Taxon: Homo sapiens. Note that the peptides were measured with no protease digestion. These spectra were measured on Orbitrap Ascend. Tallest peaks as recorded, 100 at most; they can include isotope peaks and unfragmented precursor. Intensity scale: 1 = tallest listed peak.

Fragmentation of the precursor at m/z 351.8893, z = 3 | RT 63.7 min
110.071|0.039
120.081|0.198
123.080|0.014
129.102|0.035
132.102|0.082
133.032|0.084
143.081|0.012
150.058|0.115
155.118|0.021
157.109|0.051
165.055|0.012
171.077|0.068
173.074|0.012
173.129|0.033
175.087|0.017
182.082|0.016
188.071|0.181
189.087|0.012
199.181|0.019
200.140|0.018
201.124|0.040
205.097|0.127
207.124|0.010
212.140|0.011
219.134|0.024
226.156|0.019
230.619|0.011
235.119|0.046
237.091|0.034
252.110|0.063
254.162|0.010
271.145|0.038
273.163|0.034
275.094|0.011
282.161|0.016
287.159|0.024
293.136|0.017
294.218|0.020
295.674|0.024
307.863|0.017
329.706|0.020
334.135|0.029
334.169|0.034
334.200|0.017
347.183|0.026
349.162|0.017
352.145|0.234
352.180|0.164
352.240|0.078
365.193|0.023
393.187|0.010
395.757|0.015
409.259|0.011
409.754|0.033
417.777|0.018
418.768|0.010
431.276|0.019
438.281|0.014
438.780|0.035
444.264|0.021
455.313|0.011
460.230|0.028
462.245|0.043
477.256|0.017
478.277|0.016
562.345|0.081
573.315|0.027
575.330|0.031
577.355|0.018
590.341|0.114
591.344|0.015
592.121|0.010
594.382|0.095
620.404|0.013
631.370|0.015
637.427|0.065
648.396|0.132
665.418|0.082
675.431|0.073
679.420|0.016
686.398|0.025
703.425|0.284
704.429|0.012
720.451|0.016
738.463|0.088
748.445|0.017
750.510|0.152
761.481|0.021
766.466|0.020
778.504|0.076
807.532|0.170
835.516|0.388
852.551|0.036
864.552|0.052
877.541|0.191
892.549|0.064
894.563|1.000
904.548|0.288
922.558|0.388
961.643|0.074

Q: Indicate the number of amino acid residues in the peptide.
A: Residue count: 10.

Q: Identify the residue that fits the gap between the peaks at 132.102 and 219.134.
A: Subtraction gives 87.032, which matches the residue mass of serine (S) (87.032).

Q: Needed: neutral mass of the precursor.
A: 1052.646 Da, the result of (m/z minus 1.00728) times 3.

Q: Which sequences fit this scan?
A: RPALRALGSL (99%)

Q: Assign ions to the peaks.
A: 132.102 y1; 201.124 y2-H2O; 219.134 y2; 254.162 b2; 409.259 b8-H2O++; 409.754 b8-NH3++; 438.281 b4; 577.355 b5-NH3; 594.382 b5; 637.427 a6; 648.396 b6-NH3; 665.418 b6; 750.510 a7; 761.481 b7-NH3; 778.504 b7; 807.532 a8; 835.516 b8; 894.563 a9; 904.548 b9-H2O; 922.558 b9